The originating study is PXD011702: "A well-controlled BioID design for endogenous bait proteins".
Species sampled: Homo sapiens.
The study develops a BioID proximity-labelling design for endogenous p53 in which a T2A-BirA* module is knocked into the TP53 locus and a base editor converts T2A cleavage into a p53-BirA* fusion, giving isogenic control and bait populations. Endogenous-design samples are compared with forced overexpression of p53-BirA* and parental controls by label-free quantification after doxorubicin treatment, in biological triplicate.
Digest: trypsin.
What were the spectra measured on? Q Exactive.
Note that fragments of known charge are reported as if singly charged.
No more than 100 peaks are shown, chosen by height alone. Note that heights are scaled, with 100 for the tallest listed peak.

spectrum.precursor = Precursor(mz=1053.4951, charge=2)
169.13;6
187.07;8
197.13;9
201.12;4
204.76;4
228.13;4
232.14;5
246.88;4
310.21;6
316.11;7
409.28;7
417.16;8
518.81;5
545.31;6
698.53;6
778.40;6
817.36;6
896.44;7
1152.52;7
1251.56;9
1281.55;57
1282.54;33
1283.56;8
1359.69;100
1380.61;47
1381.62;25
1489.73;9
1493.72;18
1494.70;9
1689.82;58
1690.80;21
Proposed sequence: GEETPVIVGSALC[Glutathione]ALEGR
Certainty: long shot
Ions assigned:
169.13  internal PV-CO
187.07  b2
197.13  internal PV
232.14  y2
316.11  b3
409.28  internal PVIV
417.16  b4
545.31  y5
1281.55  y10
1380.61  y11
1493.72  y12
1689.82  y14